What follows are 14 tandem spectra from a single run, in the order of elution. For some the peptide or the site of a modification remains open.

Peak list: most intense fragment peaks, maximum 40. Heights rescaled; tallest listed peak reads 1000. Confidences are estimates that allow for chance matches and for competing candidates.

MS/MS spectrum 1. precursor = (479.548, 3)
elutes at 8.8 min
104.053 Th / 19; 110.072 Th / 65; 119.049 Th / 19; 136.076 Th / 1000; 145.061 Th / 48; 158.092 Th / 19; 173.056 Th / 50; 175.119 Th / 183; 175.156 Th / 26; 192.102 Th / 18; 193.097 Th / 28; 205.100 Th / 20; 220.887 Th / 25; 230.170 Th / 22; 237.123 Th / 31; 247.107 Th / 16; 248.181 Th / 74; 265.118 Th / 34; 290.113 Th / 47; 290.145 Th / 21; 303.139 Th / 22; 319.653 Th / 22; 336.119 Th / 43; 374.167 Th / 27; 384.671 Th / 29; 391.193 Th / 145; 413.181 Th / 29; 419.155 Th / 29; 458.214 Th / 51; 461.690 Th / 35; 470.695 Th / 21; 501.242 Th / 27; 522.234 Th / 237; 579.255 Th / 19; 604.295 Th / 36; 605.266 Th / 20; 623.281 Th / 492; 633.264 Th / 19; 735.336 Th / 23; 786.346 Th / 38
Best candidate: (tmt)-GMEGMHENM(ox)R
ID confidence: likely, 80%
Competing matches: (tmt)-GMEGM(ox)HENMR (unlikely, 10%)
Fragment matches for the first candidate: 175.119 = y1 +R; 604.295 = b4; 735.336 = b5 +M; 158.092 = y1-NH3; 501.242 = y4-CH4SO; 458.214 = prec-CH4SO+++; 104.053 = imm M; 110.072 = imm H; 230.170 = tag ion

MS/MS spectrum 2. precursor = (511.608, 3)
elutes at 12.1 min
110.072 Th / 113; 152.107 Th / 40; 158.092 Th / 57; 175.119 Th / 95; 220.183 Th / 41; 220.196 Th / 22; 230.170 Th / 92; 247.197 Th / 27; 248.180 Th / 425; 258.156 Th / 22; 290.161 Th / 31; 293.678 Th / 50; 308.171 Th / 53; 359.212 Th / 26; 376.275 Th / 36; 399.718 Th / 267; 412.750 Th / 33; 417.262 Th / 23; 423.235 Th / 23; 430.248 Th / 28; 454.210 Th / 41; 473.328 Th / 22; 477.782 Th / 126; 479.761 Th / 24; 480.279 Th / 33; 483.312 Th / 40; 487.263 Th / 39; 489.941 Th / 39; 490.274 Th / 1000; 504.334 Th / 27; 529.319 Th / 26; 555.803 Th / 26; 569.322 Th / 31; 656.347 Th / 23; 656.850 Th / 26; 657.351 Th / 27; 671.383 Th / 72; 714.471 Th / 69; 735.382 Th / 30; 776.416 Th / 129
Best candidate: (tmt)-EARPDAIM(ox)ATGR
ID confidence: probable, 90%
Mods: a TMT 6/10/11-plex tag on the N-terminus and oxidation on M8
Matched intensity: 53%
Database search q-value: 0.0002
Fragment matches: 175.119 = y1 +R; 735.382 = y7; 359.212 = b1 +(tmt)-E; 430.248 = b2 +A; 293.678 = b3++ +R; 399.718 = b5++ +PD; 158.092 = y1-NH3; 487.263 = y5-CH4SO; 671.383 = y7-CH4SO; 569.322 = b3-NH3; 490.274 = prec-CH4SO+++; 230.170 = tag ion

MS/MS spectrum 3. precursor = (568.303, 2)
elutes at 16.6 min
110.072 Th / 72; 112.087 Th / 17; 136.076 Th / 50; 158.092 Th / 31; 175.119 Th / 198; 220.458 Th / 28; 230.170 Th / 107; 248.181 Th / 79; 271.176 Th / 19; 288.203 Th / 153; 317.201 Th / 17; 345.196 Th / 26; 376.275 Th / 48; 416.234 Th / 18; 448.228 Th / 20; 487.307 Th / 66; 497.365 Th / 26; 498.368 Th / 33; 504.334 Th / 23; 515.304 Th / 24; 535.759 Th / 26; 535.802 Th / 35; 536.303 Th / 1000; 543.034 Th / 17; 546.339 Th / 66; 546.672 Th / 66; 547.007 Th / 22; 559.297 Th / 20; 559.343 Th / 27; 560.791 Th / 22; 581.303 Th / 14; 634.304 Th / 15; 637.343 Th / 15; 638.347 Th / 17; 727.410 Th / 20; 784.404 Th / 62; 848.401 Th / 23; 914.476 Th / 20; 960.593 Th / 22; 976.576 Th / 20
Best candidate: (tmt)-DAVM(ox)GELR
ID confidence: confident, 99%
Mods: a TMT 6/10/11-plex tag on the N-terminus and oxidation on M4
Matched intensity: 70%
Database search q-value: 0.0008
Fragment matches: 175.119 = y1 +R; 288.203 = y2 +L; 345.196 = b1 +(tmt)-D; 416.234 = b2 +A; 515.304 = b3 +V; 848.401 = b6 +M(ox)GE; 158.092 = y1-NH3; 271.176 = y2-NH3; 727.410 = y7-CH4SO; 784.404 = b6-CH4SO; 317.201 = a1; 487.307 = a3; 536.303 = prec-CH4SO++; 559.297 = prec-H2O++; 112.087 = imm R-NH3; 230.170 = tag ion

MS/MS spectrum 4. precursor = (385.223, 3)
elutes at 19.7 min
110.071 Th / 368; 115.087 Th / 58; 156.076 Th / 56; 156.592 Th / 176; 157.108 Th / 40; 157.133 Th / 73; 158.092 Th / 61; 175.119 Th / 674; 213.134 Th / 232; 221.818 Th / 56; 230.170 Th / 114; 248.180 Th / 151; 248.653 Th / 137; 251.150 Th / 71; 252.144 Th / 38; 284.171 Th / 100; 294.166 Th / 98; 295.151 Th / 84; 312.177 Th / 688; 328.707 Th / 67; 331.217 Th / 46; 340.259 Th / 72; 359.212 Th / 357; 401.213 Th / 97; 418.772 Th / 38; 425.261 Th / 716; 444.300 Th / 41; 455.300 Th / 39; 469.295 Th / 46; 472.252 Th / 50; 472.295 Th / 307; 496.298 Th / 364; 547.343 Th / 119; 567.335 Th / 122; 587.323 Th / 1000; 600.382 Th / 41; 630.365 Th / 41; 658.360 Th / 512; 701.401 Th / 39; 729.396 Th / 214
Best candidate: (tmt)-ELDAALHR
ID confidence: confident, 99%
Mods: a TMT 6/10/11-plex tag on the N-terminus
Matched intensity: 87%
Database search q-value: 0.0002
Fragment matches: 175.119 = y1 +R; 312.177 = y2 +H; 156.592 = y2++; 425.261 = y3 +L; 213.134 = y3++; 496.298 = y4 +A; 248.653 = y4++; 567.335 = y5 +A; 284.171 = y5++; 359.212 = b1 +(tmt)-E; 472.295 = b2 +L; 587.323 = b3 +D; 658.360 = b4 +A; 729.396 = b5 +A; 157.108 = y1-H2O; 158.092 = y1-NH3; 294.166 = y2-H2O; 295.151 = y2-NH3; 331.217 = a1; 444.300 = a2; 630.365 = a4; 701.401 = a5; 251.150 = int LH; 110.071 = imm H; 230.170 = tag ion

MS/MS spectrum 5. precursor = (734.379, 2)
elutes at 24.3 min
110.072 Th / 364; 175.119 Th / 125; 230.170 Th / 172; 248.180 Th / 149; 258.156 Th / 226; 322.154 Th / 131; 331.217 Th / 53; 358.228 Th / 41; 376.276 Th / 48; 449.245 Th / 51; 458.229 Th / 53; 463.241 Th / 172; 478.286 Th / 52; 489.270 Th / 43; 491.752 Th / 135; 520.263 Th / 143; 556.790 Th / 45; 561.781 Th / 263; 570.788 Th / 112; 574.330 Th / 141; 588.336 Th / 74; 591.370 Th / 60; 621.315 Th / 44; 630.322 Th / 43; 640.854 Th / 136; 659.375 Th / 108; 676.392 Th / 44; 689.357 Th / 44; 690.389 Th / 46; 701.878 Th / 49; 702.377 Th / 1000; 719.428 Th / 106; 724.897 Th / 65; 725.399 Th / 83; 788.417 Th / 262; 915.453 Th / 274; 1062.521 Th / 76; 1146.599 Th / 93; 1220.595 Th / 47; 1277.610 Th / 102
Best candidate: (tmt)-TFIQPSQDM(ox)R
ID confidence: probable, 90%
Mods: a TMT 6/10/11-plex tag on the N-terminus and oxidation on M9
Matched intensity: 38%
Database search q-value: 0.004
Fragment matches: 175.119 = y1 +R; 322.154 = y2 +M(ox); 331.217 = b1 +(tmt)-T; 478.286 = b2 +F; 591.370 = b3 +I; 719.428 = b4 +Q; 1146.599 = b8; 258.156 = y2-CH4SO; 702.377 = prec-CH4SO++; 230.170 = tag ion
Likely co-fragmented peptide: (tmt)-QMVAEHGGTFPEDVQTAR (3+), giving 489.270 = b2; 574.330 = y5; 588.336 = b3; 659.375 = b4; 689.357 = y6; 788.417 = b5; 915.453 = y8; 1062.521 = y9; 1220.595 = y11; 1277.610 = y12

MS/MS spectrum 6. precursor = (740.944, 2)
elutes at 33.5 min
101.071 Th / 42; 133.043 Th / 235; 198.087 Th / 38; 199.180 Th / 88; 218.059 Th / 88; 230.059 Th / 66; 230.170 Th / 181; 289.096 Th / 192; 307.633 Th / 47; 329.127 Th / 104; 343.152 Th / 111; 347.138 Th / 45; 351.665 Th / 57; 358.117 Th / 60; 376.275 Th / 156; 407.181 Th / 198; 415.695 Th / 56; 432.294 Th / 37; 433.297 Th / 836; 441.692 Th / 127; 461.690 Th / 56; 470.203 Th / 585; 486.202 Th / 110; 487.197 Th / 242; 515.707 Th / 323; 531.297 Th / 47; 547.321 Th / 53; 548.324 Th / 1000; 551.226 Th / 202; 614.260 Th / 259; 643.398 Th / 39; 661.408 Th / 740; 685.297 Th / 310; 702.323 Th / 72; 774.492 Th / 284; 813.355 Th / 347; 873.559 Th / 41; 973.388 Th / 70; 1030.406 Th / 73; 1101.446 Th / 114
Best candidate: (tmt)-LAAEYNTLK(tmt)
ID confidence: possible, 60%
Fragment matches: 376.275 = y1 +K(tmt); 230.170 = tag ion

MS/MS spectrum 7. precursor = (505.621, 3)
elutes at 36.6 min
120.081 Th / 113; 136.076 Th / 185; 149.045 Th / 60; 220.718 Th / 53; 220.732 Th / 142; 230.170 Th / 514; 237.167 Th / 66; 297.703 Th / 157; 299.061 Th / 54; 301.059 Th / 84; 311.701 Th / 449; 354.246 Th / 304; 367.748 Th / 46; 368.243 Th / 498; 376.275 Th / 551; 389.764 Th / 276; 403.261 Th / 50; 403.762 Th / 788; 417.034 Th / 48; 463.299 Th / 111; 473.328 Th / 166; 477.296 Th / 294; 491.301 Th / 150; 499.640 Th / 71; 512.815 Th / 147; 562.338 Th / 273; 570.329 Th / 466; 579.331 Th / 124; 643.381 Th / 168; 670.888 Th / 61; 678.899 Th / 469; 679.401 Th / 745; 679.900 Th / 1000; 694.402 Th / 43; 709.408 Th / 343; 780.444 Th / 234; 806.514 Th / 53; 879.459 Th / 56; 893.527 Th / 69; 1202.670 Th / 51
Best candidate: (tmt)-FIAC(cam)TGYPK(tmt)
ID confidence: probable, 90%
Mods: a TMT 6/10/11-plex tag on the N-terminus, carbamidomethylation on C4 and a TMT 6/10/11-plex tag on K9
Matched intensity: 17%
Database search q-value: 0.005
Fragment matches: 376.275 = y1 +K(tmt); 473.328 = y2 +P; 237.167 = y2++; 879.459 = b6; 120.081 = imm F; 136.076 = imm Y; 230.170 = tag ion

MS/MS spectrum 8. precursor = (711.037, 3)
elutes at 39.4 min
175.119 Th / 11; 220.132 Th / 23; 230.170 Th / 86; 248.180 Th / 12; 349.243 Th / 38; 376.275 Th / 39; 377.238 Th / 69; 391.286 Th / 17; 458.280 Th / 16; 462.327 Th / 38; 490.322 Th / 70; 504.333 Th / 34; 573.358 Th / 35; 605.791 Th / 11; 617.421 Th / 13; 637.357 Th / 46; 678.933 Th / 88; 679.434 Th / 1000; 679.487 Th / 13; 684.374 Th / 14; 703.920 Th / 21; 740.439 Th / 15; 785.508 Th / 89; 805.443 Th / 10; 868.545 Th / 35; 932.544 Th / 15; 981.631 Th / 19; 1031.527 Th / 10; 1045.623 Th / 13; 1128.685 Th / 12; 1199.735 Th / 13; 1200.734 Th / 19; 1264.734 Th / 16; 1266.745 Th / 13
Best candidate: (tmt)-EVPEVDDNTVQIM(ox)GIAR
ID confidence: possible, 60%
Fragment matches: 175.119 = y1 +R; 458.280 = b2 +(tmt)-EV; 684.374 = b4 +PE; 740.439 = y7-CH4SO; 230.170 = tag ion
Likely co-fragmented peptide: (tmt)-FIM(ox)PAIQK(tmt) (2+), giving 376.275 = y1; 490.322 = b2; 504.333 = y2; 617.421 = y3; 637.357 = b3; 785.508 = y5; 805.443 = b5; 932.544 = y6; 1045.623 = y7

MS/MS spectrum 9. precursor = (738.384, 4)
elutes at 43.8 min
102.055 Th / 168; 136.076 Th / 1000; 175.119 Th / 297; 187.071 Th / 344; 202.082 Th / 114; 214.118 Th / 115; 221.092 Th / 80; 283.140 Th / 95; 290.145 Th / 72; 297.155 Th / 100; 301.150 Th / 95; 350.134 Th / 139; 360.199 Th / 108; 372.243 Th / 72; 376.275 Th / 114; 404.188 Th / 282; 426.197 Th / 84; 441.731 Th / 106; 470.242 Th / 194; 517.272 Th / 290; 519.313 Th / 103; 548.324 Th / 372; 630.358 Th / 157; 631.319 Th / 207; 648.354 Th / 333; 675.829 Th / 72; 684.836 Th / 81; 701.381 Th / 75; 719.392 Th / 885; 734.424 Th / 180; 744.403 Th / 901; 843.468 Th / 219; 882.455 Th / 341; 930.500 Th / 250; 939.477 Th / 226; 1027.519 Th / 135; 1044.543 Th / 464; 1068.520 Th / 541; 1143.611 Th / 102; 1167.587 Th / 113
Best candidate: (tmt)-SEGQIPAQEFTDAEGNLTVSVGDK(tmt)
ID confidence: possible, 60%
Fragment matches: 376.275 = y1 +K(tmt); 548.324 = y3 +GD; 734.424 = y5 +SV; 631.319 = b4; 744.403 = b5 +I; 882.455 = y15-H2O++; 297.155 = int PAQ; 426.197 = int PAQE; 102.055 = imm E
Likely co-fragmented peptide: (tmt)-AAFEAYGEVNSVNLINDR (3+), giving 175.119 = y1; 290.145 = y2; 372.243 = b2; 404.188 = y3; 517.272 = y4; 519.313 = b3; 630.358 = y5; 648.354 = b4; 719.392 = b5; 843.468 = y7; 930.500 = y8; 939.477 = b7; 1044.543 = y9; 1068.520 = b8; 1143.611 = y10; 1167.587 = b9

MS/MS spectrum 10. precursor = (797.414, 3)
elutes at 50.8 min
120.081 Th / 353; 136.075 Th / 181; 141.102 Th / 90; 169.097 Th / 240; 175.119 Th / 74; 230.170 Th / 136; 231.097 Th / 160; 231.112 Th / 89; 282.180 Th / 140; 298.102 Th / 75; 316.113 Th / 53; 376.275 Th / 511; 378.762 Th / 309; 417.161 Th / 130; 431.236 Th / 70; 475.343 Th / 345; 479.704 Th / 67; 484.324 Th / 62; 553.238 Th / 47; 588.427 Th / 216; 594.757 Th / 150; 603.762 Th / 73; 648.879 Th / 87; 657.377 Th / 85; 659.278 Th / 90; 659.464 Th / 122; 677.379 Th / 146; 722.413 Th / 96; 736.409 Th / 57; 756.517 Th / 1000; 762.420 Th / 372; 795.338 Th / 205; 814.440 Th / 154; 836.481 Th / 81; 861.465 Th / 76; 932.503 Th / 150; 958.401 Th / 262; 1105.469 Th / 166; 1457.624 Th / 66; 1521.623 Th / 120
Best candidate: (tmt)-TDM(ox)SDYFTEADIPALVK(tmt)
ID confidence: confident, 99%
Mods: a TMT 6/10/11-plex tag on the N-terminus, oxidation on M3 and a TMT 6/10/11-plex tag on K17
Matched intensity: 71%
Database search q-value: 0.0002
Fragment matches: 376.275 = y1 +K(tmt); 475.343 = y2 +V; 588.427 = y3 +L; 659.464 = y4 +A; 756.517 = y5 +P; 378.762 = y5++; 795.338 = b5; 958.401 = b6 +Y; 1105.469 = b7 +F; 1521.623 = b11; 1457.624 = b11-CH4SO; 141.102 = int PA-CO; 169.097 = int PA; 231.097 = int TE; 282.180 = int IPA; 298.102 = int EAD-H2O; 316.113 = int EAD; 417.161 = int TEAD; 120.081 = imm F; 136.075 = imm Y; 230.170 = tag ion

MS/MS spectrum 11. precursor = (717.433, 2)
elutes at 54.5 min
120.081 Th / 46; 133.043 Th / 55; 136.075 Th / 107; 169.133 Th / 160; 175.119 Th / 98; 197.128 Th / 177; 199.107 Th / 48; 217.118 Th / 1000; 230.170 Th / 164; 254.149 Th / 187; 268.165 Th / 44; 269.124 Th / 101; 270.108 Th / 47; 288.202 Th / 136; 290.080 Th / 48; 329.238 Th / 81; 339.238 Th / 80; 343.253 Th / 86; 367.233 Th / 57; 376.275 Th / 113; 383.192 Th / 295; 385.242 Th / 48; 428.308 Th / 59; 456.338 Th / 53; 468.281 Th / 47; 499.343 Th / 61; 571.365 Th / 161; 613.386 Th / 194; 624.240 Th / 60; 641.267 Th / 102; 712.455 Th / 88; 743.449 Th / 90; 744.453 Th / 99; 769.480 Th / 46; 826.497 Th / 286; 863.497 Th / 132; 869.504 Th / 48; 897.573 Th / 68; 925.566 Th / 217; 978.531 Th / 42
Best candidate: (tmt)-LIDGILYELR
ID confidence: confident, 99%
Mods: a TMT 6/10/11-plex tag on the N-terminus
Matched intensity: 19%
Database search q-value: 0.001
Fragment matches: 175.119 = y1 +R; 288.202 = y2 +L; 863.497 = y7; 978.531 = y8 +D; 343.253 = b1 +(tmt)-L; 456.338 = b2 +I; 571.365 = b3 +D; 136.075 = imm Y; 230.170 = tag ion

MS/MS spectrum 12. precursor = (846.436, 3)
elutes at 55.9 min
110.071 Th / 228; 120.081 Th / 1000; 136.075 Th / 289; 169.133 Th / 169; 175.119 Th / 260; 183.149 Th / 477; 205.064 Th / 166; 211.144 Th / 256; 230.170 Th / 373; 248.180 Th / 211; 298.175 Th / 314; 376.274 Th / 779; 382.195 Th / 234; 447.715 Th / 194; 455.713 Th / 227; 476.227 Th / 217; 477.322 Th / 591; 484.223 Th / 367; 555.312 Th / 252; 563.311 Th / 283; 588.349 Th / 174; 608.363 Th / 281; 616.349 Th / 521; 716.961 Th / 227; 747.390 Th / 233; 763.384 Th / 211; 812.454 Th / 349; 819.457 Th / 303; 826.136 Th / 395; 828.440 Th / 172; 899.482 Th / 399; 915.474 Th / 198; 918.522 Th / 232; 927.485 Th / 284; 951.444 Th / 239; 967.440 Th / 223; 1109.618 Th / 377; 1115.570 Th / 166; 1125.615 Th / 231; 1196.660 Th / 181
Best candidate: (tmt)-GDTIM(ox)M(ox)GIGGFSPLSGFMTK(tmt)
ID confidence: confident, 99%
Mods: a TMT 6/10/11-plex tag on the N-terminus, oxidation on M5, oxidation on M6 and a TMT 6/10/11-plex tag on K20
Matched intensity: 55%
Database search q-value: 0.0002
Fragment matches: 376.274 = y1 +K(tmt); 477.322 = y2 +T; 608.363 = y3 +M; 812.454 = y5 +GF; 899.482 = y6 +S; 1109.618 = y8 +PL; 555.312 = y8++; 1196.660 = y9 +S; 616.349 = b4; 763.384 = b5 +M(ox); 967.440 = b7 +M(ox)G; 183.149 = int PL-CO; 205.064 = int M(ox)G; 211.144 = int PL; 298.175 = int SPL; 120.081 = imm F; 230.170 = tag ion

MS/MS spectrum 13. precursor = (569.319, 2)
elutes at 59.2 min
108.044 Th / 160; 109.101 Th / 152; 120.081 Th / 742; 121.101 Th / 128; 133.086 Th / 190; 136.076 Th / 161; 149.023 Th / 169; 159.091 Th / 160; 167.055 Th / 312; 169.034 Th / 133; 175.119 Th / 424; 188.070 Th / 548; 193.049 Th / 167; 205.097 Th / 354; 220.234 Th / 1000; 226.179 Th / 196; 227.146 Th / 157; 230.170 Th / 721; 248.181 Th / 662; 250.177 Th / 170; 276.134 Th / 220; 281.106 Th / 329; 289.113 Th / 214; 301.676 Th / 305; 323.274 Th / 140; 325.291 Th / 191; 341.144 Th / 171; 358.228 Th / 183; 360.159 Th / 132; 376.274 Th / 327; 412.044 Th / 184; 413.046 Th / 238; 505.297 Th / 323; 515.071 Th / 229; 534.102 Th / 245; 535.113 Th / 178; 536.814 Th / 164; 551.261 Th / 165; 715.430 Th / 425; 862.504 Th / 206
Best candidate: (tmt)-QFPLFAW
ID confidence: probable, 95%
Mods: a TMT 6/10/11-plex tag on the N-terminus
Matched intensity: 30%
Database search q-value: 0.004
Fragment matches: 205.097 = y1 +W; 276.134 = y2 +A; 358.228 = b1 +(tmt)-Q; 505.297 = b2 +F; 715.430 = b4 +PL; 862.504 = b5 +F; 120.081 = imm F; 159.091 = imm W; 230.170 = tag ion

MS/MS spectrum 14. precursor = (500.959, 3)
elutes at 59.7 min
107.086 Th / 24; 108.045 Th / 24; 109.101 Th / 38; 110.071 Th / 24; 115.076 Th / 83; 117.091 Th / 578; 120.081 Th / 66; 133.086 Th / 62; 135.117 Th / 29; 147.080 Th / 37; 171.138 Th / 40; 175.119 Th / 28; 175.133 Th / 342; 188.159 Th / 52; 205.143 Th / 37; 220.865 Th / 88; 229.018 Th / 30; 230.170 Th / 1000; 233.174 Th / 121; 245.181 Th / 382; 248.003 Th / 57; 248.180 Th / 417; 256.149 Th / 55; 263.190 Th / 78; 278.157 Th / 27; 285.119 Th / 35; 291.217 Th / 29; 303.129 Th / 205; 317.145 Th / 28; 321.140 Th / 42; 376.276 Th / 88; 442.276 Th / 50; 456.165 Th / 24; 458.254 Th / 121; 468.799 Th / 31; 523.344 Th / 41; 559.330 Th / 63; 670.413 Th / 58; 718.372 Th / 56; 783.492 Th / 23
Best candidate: (tmt)-NNPYIFFK(tmt)
ID confidence: probable, 90%
Mods: a TMT 6/10/11-plex tag on the N-terminus and a TMT 6/10/11-plex tag on K8
Matched intensity: 32%
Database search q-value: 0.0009
Fragment matches: 376.276 = y1 +K(tmt); 523.344 = y2 +F; 670.413 = y3 +F; 783.492 = y4 +I; 458.254 = b2 +(tmt)-NN; 718.372 = b4 +PY; 120.081 = imm F; 230.170 = tag ion

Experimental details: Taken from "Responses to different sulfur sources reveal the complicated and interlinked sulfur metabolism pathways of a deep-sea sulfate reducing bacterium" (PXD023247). The specimen is from Oceanidesulfovibrio marinus. Sample conditions: run type: fraction series; strain: CS1; material: cells. Digest: trypsin. These are HCD spectra acquired on Q Exactive Plus.